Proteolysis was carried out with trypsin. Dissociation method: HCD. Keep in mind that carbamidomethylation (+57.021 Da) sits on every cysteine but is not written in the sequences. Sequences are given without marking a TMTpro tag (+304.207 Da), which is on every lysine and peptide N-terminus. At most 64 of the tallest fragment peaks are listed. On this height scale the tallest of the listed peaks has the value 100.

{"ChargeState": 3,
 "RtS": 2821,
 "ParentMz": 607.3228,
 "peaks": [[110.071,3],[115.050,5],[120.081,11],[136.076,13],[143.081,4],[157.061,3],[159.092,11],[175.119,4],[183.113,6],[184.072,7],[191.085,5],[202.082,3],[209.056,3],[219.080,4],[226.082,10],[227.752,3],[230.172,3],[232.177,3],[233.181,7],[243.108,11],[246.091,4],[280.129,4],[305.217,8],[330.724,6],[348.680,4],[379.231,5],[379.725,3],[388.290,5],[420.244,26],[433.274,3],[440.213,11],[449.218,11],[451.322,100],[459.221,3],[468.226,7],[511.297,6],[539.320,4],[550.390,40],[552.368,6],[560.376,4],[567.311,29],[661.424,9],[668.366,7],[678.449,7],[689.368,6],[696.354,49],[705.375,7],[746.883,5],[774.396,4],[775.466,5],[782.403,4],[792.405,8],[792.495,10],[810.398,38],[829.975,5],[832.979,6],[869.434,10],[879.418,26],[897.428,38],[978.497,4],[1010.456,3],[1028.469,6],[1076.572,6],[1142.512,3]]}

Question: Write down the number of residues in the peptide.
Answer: It contains 10 residues.

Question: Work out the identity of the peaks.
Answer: {"451.322": "y1", "696.354": "b3", "550.390": "y2", "810.398": "b4", "897.428": "b5", "567.311": "b2", "879.418": "b5-18", "420.244": "b1", "120.081": "imm(F)", "243.108": "int(NQ)", "869.434": "a5", "792.495": "y4", "661.424": "y3-17", "305.217": "cleaved tag", "678.449": "y3", "668.366": "a3", "184.072": "int(NS-18)", "1028.469": "b6", "775.466": "y4-17", "191.085": "int(SM-28)", "782.403": "a4", "246.091": "int(MN)", "219.080": "int(SM)", "539.320": "a2", "202.082": "int(NS)", "1142.512": "b7", "1010.456": "b6-18"}

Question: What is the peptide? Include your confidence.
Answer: DFENSMNQVK
ID confidence: 0.99

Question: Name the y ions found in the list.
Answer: y1, y2, y3 and y4.

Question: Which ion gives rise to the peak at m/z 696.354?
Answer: At m/z 696.354: b3, corresponding to the first 3 residues (DFE), charge 1+.

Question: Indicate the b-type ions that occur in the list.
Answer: b1, b2, b3, b4, b5, b6 and b7.

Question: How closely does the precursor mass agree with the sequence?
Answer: Since the calculated m/z is 607.3217, the error works out to +1.9 ppm.